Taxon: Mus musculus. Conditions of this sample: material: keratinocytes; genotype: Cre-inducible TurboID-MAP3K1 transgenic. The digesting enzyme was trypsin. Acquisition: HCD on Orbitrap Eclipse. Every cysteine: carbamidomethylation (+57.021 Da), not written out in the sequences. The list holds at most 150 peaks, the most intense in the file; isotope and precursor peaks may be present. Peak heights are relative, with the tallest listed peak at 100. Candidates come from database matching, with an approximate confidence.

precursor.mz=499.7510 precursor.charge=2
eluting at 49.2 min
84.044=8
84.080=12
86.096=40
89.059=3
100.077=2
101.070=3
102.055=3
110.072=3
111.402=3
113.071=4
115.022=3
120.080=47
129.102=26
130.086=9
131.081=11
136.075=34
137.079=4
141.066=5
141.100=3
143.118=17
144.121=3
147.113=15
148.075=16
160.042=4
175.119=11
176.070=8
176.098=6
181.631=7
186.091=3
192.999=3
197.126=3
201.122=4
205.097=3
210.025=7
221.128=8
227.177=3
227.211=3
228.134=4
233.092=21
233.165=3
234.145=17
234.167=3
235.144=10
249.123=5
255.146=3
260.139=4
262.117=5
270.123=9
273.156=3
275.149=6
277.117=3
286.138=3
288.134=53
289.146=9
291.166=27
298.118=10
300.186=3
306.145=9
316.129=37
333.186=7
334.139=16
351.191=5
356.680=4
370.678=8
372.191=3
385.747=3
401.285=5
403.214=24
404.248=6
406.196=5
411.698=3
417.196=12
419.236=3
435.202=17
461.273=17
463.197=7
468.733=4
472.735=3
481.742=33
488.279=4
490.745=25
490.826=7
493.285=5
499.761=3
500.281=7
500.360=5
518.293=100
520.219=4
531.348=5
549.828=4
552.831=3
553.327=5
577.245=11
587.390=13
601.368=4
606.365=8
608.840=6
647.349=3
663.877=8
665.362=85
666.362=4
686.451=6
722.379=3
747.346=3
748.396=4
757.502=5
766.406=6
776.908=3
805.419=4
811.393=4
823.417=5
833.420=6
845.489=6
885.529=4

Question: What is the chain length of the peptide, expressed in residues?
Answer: 10 amino acid residues.

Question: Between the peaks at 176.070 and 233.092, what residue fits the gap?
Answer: The observed gap, 57.022, agrees with the residue mass of glycine (G), 57.021.

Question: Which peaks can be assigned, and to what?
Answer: y1 = 147.113; y2 = 234.145; y3 = 291.166; y4 = 404.248; y5 = 461.273; y6 = 518.293; y7 = 665.362; y7^2 = 333.186; y8 = 766.406; b1 = 176.070; b2 = 233.092; b3 = 334.139; y1-H2O = 129.102; y1-NH3 = 130.086; y3-H2O = 273.156; y7-H2O = 647.349; y8-H2O = 748.396; y9-H2O = 805.419; y9-H2O^2 = 403.214; b3-H2O = 316.129; b4-H2O = 463.197; b5-H2O = 520.219; b6-H2O = 577.245; b8-H2O = 747.346; a1 = 148.075; a2 = 205.097; a3 = 306.145; precursor-H2O^2 = 490.745; internal TF-CO = 221.128; internal GGL = 228.134; internal TF = 249.123; internal FGG = 262.117; immonium K-NH3 = 84.080; immonium L/I = 86.096; immonium F = 120.080; y7 iso1 = 666.362

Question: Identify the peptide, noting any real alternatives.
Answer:
  [Formyl]-FGTFGGLGSK | strong, 85%

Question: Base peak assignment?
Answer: That's y6 at m/z 518.293, in other words the last 6 residues (GGLGSK), charge 1+.

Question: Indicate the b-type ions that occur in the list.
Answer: b1, b2 and b3.

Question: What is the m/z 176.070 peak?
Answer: At m/z 176.070: b1, corresponding to the first residue (F), charge 1+.